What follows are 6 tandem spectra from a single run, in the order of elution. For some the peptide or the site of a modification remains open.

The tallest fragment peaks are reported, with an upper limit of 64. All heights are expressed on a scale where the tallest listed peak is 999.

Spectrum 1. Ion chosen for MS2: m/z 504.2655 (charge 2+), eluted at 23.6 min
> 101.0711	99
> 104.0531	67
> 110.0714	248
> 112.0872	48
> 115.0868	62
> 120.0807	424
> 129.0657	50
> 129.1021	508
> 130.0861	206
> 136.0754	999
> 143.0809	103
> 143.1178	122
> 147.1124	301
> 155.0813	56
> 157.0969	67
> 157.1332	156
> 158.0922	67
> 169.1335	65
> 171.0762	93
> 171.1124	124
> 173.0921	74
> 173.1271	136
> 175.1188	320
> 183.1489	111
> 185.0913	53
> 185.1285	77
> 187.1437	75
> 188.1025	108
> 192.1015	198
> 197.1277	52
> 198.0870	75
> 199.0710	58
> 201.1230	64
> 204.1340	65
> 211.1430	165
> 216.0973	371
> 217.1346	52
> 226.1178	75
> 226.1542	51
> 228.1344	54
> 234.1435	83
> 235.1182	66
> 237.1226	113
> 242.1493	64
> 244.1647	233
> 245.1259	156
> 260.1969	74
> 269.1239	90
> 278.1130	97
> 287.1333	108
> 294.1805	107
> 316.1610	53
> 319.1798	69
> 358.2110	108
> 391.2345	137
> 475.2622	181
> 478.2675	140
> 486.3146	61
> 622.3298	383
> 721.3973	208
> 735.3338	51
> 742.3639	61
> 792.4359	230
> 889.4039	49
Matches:
- NTAVFGGVSR [0.95]
Modified residues: none; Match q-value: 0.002; From protein: RNA helicase (PCOR1329_LOCUS36032, A0ABN9T6G5)
Identified fragments:
112.0872 → imm(R-NH3)
120.0807 → imm(F)
158.0922 → y1-NH3
175.1188 → y1
188.1025 → a2
198.0870 → b2-H2O
199.0710 → b2-NH3
216.0973 → b2
245.1259 → y2-NH3
269.1239 → b3-H2O
287.1333 → b3
475.2622 → y5
622.3298 → y6
721.3973 → y7
792.4359 → y8

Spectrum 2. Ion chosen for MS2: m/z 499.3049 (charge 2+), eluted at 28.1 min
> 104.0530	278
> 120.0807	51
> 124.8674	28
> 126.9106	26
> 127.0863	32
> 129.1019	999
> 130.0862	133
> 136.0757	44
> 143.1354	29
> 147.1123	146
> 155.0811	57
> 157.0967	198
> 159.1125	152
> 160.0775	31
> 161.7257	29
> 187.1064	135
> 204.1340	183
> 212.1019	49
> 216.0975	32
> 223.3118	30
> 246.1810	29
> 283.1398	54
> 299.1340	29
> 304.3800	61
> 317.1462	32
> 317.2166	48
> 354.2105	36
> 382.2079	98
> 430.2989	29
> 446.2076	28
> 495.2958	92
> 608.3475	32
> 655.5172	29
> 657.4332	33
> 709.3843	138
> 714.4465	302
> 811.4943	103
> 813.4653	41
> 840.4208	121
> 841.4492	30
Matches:
- VSPGGAVLLGK [0.95]
Modified residues: none; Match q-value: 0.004
Identified fragments:
129.1019 → y1-H2O
130.0862 → y1-NH3
147.1123 → y1
159.1125 → a2
187.1064 → b2
204.1340 → y2
212.1019 → internal PGG
283.1398 → internal PGGA
299.1340 → internal SPGG
317.2166 → y3
382.2079 → internal PGGAV
430.2989 → y4
657.4332 → y7
714.4465 → y8
811.4943 → y9

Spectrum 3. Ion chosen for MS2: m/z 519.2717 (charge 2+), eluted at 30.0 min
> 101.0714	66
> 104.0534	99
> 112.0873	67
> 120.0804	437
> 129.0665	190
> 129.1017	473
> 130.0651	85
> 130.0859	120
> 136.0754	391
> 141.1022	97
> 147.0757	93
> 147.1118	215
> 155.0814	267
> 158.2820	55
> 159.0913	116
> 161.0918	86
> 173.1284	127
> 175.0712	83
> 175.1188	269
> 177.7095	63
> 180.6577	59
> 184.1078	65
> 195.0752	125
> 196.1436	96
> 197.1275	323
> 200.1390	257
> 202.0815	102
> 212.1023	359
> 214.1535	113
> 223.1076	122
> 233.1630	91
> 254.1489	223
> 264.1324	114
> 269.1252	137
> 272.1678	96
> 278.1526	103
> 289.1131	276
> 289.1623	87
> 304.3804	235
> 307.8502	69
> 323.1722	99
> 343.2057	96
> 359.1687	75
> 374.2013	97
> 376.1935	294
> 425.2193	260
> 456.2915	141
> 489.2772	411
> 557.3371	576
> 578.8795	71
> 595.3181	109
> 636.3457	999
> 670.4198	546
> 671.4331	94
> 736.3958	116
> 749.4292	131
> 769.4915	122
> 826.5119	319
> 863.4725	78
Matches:
- SSNIFLSGGR [0.99]
Modified residues: none; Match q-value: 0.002; From protein: non-specific serine/threonine protein kinase (PCOR1329_LOCUS42372, A0ABN9TVR0)
Identified fragments:
112.0873 → imm(R-NH3)
120.0804 → imm(F)
147.0757 → a2
175.0712 → b2
175.1188 → y1
202.0815 → internal SGG
289.1131 → b3
289.1623 → y3
359.1687 → y4-NH3
376.1935 → y4
489.2772 → y5
636.3457 → y6
749.4292 → y7
863.4725 → y8

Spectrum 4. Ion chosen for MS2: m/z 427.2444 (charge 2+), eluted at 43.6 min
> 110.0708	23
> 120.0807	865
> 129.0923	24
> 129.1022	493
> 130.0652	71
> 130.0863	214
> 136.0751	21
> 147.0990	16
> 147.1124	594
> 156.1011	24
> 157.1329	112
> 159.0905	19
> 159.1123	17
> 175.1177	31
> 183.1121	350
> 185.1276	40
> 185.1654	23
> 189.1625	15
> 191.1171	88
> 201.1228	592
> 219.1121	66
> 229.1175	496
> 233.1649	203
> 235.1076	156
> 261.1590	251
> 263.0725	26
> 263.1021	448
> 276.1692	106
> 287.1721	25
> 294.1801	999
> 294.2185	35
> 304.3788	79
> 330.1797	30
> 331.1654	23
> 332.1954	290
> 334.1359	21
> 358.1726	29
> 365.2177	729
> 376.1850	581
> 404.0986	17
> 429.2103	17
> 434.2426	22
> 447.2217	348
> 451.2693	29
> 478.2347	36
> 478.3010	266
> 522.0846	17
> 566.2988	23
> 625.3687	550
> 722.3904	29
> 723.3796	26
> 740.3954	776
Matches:
- IDFLAFK [0.95]
Modified residues: none; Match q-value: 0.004; From protein: GMP phosphodiesterase delta subunit domain-containing protein (PCOR1329_LOCUS56796, A0ABN9VCH6)
Identified fragments:
120.0807 → imm(F)
129.1022 → y1-H2O
130.0863 → y1-NH3
147.1124 → y1
157.1329 → internal LA-CO
185.1276 → internal LA
191.1171 → internal AF-CO
201.1228 → a2
219.1121 → internal AF
229.1175 → b2
233.1649 → internal FL-CO
235.1076 → internal DF-CO
261.1590 → internal FL
263.1021 → internal DF
276.1692 → y2-H2O
294.1801 → y2
332.1954 → internal FLA
358.1726 → b3-H2O
365.2177 → y3
376.1850 → b3
447.2217 → internal DFLA
478.3010 → y4
625.3687 → y5
722.3904 → y6-H2O
740.3954 → y6

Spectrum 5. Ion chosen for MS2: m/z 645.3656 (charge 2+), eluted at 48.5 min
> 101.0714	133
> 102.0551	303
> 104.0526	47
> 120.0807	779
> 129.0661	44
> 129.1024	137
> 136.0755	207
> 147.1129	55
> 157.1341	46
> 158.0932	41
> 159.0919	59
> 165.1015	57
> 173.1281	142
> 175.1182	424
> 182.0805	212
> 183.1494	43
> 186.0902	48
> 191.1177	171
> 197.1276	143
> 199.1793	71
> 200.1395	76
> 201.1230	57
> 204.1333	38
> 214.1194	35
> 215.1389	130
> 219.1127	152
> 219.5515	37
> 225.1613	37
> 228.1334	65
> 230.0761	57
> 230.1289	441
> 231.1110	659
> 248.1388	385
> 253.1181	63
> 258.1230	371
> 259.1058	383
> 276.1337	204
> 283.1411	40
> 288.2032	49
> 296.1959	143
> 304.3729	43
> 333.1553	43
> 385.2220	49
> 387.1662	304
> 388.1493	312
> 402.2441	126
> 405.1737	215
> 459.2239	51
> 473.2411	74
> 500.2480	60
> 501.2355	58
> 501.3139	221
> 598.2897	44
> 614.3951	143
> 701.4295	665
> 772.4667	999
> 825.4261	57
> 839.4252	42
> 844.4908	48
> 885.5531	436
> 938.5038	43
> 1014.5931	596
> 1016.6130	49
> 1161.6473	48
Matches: not identified

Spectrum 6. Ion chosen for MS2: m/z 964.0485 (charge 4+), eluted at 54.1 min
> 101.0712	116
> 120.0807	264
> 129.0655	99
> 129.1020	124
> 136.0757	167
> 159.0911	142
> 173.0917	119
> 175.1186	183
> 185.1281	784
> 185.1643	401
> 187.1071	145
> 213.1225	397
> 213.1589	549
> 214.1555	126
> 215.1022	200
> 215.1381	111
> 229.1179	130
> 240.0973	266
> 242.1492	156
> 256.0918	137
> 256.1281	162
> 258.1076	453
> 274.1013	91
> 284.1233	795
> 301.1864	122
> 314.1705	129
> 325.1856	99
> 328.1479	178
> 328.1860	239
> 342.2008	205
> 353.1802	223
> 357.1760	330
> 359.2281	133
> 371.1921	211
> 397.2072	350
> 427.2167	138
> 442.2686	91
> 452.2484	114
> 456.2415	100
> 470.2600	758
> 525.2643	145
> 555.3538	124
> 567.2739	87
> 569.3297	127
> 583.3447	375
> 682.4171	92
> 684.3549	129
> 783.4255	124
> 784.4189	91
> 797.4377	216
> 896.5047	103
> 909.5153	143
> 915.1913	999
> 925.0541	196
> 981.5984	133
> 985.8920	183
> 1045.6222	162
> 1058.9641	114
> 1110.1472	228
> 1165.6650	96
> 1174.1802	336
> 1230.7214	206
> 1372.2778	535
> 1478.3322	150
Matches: no peptide assigned

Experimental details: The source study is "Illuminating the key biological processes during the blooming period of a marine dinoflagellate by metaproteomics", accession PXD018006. Organism(s): Prorocentrum donghaiense. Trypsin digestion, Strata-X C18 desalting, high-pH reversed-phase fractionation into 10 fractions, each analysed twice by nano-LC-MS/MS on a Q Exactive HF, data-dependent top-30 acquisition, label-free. The sample: material: cells (field phytoplankton); setting: coastal sea, dinoflagellate bloom area; extract: tryptic peptides, high-pH reversed-phase fraction. Cleavage enzyme: trypsin. Data were collected with HCD fragmentation on Q Exactive HF.